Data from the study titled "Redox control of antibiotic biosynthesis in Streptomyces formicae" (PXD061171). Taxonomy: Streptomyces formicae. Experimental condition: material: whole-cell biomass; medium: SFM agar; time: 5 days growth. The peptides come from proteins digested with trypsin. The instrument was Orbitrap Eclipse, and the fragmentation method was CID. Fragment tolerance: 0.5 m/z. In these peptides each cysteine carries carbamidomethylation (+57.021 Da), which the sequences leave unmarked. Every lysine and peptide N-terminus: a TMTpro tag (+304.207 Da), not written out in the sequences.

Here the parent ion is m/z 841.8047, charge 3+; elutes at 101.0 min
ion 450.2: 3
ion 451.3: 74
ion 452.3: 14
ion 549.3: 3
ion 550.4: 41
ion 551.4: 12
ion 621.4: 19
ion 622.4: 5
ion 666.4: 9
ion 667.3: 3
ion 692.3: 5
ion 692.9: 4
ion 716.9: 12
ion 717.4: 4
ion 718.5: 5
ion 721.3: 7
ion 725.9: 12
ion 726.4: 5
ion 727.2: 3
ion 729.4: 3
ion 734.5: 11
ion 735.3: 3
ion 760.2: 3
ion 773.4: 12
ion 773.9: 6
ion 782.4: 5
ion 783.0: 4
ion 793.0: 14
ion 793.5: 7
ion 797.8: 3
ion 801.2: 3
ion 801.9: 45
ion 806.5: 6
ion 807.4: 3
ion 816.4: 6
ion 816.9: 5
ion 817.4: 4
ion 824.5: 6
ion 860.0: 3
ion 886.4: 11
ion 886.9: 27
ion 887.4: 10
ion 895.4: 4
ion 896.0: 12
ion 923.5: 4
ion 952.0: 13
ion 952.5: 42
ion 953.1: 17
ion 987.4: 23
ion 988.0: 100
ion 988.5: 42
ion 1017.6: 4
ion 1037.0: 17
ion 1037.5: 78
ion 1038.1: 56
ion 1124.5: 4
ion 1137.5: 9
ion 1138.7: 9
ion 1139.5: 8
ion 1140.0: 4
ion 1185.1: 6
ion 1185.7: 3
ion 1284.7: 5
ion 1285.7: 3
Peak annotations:
451.3 → y1
452.3 → y1 M+1
550.4 → y2
551.4 → y2 M+1
621.4 → y3
622.4 → y3 M+1
717.4 → y4-NH3
734.5 → y4
735.3 → y4 M+1
816.4 → b12++
860.0 → b13++
886.4 → b14-H2O++
923.5 → b6
952.5 → b15++
988.0 → b16++
1037.5 → b17++
1137.5 → b8
1284.7 → b9
1285.7 → b9 M+1
Top hit: LAEFGTTIFAEM(+15.99)SALAVK (prob. 99%)
Monoisotopic mass: 2522.3951 Da
Precursor error: -1.1 ppm
Matched intensity: 49%
Bond coverage: 9 of 17
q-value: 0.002
Protein's organism: Streptomyces formicae